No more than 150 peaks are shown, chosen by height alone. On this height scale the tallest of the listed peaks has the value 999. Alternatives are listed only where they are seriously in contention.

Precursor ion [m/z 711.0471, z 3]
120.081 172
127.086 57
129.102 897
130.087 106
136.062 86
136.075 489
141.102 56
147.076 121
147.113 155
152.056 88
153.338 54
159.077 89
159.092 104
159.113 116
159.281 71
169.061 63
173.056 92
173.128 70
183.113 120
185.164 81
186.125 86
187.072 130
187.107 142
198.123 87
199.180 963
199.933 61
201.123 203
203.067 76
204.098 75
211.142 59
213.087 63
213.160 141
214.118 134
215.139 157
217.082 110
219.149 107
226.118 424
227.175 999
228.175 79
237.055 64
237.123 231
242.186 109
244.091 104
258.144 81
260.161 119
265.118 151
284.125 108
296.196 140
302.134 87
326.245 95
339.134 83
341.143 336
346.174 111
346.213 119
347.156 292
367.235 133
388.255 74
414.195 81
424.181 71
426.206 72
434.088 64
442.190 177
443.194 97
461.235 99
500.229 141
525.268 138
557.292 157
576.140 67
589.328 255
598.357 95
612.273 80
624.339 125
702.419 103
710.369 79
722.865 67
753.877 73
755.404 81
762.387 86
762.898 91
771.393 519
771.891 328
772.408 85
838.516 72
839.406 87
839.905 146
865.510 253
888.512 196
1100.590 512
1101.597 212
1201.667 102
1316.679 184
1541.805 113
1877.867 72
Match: ILVTYPQDTPDSVIKDAQK (confidence 0.99)
Modifications: none | Formula: C95H155N23O32 | Intensity explained: 50% | Bonds covered: 12 of 18 | Protein match: Uncharacterized protein (AFUA_1G07500, Q4WJ24) | Precursor neutral mass: 2130.119 Da | Termini: one end was not made by the enzyme
Identified fragments: y1-H2O at 129.102; y1-NH3 at 130.087; immonium Y at 136.075; y1 at 147.113; a2 at 199.180; b2 at 227.175; y2-NH3 at 258.144; internal-DSV-H2O at 284.125; internal-DSV at 302.134; b3 at 326.245; internal-PQD at 341.143; y3 at 346.213; internal-PQDT at 442.190; internal-PQDT+i at 443.194; y4 at 461.235; y5 at 589.328; y6 at 702.419; y13(2+) at 722.865; y14-H2O(2+) at 762.387; y14(2+) at 771.393; y14(2+)+i at 771.891; y8 at 888.512; y10 at 1100.590; y10+i at 1101.597; y12 at 1316.679; y14 at 1541.805

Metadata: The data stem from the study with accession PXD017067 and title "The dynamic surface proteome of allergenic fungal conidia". For digestion, trypsin was used. Data were collected on Q Exactive.